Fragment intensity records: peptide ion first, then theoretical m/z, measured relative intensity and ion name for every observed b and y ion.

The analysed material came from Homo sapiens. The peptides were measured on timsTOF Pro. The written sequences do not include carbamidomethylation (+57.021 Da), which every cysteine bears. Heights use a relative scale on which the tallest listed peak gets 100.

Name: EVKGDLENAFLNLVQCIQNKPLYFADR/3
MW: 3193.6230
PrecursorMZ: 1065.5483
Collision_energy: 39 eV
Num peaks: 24
357.213 56 b3
414.235 32 b4
508.251 47 y4
529.262 53 b5
562.298 96 y9++
608.814 100 b11++
665.836 36 b12++
671.315 28 y5
771.388 55 b7
881.452 50 y7
885.431 51 b8
956.468 31 b9
990.012 27 y16++
1009.547 35 y8
1036.528 99 b18++
1046.554 14 y17++
1093.549 85 b19++
1157.597 64 b20++
1212.628 50 y20++
1216.621 13 b11
1391.205 55 y23++
1419.716 35 y24++
1443.748 15 b13
1510.763 74 b26++

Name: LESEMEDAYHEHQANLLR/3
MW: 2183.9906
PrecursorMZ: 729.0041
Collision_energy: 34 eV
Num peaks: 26
243.134 100 b2
330.166 16 b3
401.287 31 y3
426.246 46 y7++
459.209 23 b4
490.767 16 y8++
515.330 20 y4
559.297 16 y9++
586.367 30 y5
590.249 13 b5
640.828 25 y10++
676.347 19 y11++
714.426 28 y6
719.292 34 b6
733.860 26 y12++
736.293 33 b12++
798.382 77 y13++
851.485 17 y7
863.902 23 y14++
928.423 46 y15++
971.939 96 y16++
980.527 35 y8
1005.947 13 b17++
1036.461 41 y17++
1117.586 14 y9
1280.649 8 y10

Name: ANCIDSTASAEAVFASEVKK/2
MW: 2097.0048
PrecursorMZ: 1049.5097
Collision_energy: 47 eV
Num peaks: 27
186.087 87 b2
275.208 52 y2
346.118 100 b3
374.276 41 y3
459.202 56 b4
503.319 40 y4
574.229 36 b5
590.351 87 y5
661.261 11 b6
661.388 75 y6
762.309 37 b7
808.456 42 y7
833.346 24 b8
907.525 23 y8
920.378 21 b9
978.562 24 y9
1107.604 64 y10
1120.458 9 b11
1178.642 9 y11
1191.495 9 b12
1265.674 31 y12
1290.563 13 b13
1336.711 23 y13
1437.631 21 b14
1437.758 31 y14
1524.790 25 y15
1639.817 9 y16

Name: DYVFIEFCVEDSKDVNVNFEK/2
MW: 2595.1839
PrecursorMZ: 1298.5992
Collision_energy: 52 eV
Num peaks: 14
279.098 51 b2
378.166 99 b3
525.234 67 b4
537.267 100 y4
636.335 30 y5
638.318 44 b5
750.378 49 y6
767.361 86 b6
849.446 56 y7
914.429 16 b7
964.473 37 y8
1179.600 29 y10
1294.627 41 y11
1423.670 16 y12

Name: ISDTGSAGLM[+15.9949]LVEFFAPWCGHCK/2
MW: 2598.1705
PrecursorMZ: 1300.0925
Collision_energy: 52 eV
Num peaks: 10
201.123 94 b2
307.143 16 y2
316.150 45 b3
444.202 73 y3
501.224 84 y4
561.251 17 b6
661.254 100 y5
689.310 70 b8
802.394 78 b9
1015.424 33 y8

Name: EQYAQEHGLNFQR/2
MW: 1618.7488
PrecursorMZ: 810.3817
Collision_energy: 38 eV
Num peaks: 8
421.172 100 b3
450.246 55 y3
564.289 29 y4
677.373 27 y5
734.394 31 y6
749.310 61 b6
871.453 51 y7
1199.592 52 y10

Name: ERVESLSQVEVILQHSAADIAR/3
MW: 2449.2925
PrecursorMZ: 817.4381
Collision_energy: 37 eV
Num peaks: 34
286.151 22 b2
359.240 59 y3
420.720 55 y8++
474.267 74 y4
484.749 57 y9++
514.262 9 b4
541.291 68 y10++
545.304 77 y5
579.293 100 b10++
616.341 67 y6
628.828 35 b11++
647.367 81 y12++
685.370 50 b12++
703.373 55 y7
711.889 23 y13++
714.378 66 b6
761.423 48 y14++
801.410 13 b7
805.941 40 b14++
825.452 53 y15++
840.432 67 y8
874.471 9 b15++
917.987 67 b16++
929.469 46 b8
968.491 45 y9
1028.537 25 b9
1046.537 40 b19++
1081.575 20 y10
1103.079 40 b20++
1138.598 75 b21++
1157.580 10 b10
1194.659 11 y11
1293.727 52 y12
1369.732 35 b12

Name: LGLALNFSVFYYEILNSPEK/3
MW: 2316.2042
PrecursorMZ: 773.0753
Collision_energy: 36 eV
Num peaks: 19
284.197 53 b3
344.187 41 y6++
355.234 29 b4
373.208 68 y3
400.729 62 y7++
460.240 74 y4
468.318 53 b5
574.283 93 y5
582.361 54 b6
687.367 91 y6
729.429 76 b7
800.451 100 y7
816.461 55 b8
915.530 26 b9
929.494 66 y8
1062.598 24 b10
1092.557 76 y9
1225.662 53 b11
1255.620 23 y10

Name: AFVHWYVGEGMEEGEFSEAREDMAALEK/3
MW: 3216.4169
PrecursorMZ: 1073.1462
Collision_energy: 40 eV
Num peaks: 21
276.155 38 y2
389.239 52 y3
455.240 100 b4
531.314 14 y5
641.319 58 b5
662.354 53 y6
675.322 55 y12++
748.856 53 y13++
804.383 14 b6
903.451 37 b7
906.409 51 y16++
906.424 75 y8
960.473 55 b8
1064.962 92 y19++
1089.515 14 b9
1157.994 32 y21++
1278.542 49 b22++
1289.060 99 y23++
1382.099 33 y24++
1415.100 32 b25++
1450.629 14 y25++

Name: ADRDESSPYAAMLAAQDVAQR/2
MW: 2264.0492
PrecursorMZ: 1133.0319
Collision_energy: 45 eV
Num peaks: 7
374.215 75 y3
458.199 29 b4
473.283 35 y4
587.242 64 b5
674.274 100 b6
716.369 65 y6
1021.422 41 b9

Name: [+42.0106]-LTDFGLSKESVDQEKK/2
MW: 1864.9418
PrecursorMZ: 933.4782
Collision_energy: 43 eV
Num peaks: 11
275.208 61 y2
404.250 100 y3
647.336 45 y5
776.383 80 b7
833.436 25 y7
904.477 28 b8
962.479 12 y8
1033.520 14 b9
1090.574 11 y9
1219.620 30 b11
1591.749 12 b14

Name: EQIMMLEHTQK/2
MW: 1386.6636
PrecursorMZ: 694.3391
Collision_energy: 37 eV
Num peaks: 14
258.108 89 b2
371.193 68 b3
376.219 20 y3
502.233 15 b4
513.278 100 y4
633.273 8 b5
642.321 43 y5
746.358 37 b6
755.405 98 y6
886.445 64 y7
1017.486 79 y8
1113.507 17 b9
1130.570 29 y9
1241.565 18 b10

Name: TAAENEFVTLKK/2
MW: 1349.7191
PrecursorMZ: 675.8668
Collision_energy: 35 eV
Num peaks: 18
173.092 40 b2
244.129 9 b3
275.208 47 y2
373.172 23 b4
388.292 13 y3
487.215 17 b5
489.340 100 y4
588.408 38 y5
616.257 13 b6
735.476 68 y6
763.326 22 b7
862.394 8 b8
864.519 49 y7
963.442 6 b9
978.562 50 y8
1107.604 30 y9
1178.642 22 y10
1249.679 14 y11